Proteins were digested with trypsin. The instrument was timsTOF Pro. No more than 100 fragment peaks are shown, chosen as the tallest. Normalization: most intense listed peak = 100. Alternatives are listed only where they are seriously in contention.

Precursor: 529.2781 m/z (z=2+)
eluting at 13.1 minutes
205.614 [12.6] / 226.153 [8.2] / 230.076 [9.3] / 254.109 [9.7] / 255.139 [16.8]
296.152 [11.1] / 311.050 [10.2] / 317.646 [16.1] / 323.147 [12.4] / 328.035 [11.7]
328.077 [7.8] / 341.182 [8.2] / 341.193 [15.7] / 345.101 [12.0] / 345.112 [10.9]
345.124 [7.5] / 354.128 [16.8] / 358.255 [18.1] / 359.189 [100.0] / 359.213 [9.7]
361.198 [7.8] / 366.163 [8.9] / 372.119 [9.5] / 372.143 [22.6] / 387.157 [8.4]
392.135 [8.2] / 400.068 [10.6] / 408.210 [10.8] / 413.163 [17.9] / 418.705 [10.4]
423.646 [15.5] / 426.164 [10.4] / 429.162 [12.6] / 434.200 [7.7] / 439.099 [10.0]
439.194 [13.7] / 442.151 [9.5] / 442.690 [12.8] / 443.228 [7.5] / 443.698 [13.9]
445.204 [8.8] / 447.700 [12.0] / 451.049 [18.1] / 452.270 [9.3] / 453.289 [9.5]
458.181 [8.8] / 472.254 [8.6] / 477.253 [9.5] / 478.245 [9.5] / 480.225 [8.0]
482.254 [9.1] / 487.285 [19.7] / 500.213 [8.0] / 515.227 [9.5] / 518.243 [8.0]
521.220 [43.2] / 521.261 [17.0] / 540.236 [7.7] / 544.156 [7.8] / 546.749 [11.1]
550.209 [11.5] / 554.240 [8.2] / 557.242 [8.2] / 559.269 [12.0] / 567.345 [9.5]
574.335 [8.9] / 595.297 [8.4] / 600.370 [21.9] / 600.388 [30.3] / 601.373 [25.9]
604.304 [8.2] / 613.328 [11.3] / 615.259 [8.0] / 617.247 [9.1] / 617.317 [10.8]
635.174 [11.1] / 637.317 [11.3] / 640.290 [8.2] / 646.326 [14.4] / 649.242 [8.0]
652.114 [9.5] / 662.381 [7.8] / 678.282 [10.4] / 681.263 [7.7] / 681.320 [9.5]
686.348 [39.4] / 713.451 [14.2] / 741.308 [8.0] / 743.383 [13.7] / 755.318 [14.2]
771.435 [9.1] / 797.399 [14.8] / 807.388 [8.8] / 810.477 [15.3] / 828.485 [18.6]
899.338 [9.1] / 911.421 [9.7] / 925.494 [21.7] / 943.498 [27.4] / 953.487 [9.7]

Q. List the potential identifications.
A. NDDLLKPDK, very high, 99%

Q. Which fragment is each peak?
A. 359.189 y3; 487.285 y4; 600.370 y5; 713.451 y6; 828.485 y7; 943.498 y8; 472.254 y8 2+; 230.076 b2; 345.101 b3; 458.181 b4; 341.182 y3-H2O; 810.477 y7-H2O; 925.494 y8-H2O; 328.077 b3-NH3; 554.240 b5-NH3

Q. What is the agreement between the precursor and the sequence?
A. The error is -3.3 ppm relative to the theoretical m/z of 529.2798.

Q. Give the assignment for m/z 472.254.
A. The ion y8 2+ gives the peak at m/z 472.254; it corresponds to the last 8 residues (DDLLKPDK), charge 2+.

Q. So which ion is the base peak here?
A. m/z 359.189 represents y3, namely the last 3 residues (PDK), charge 1+.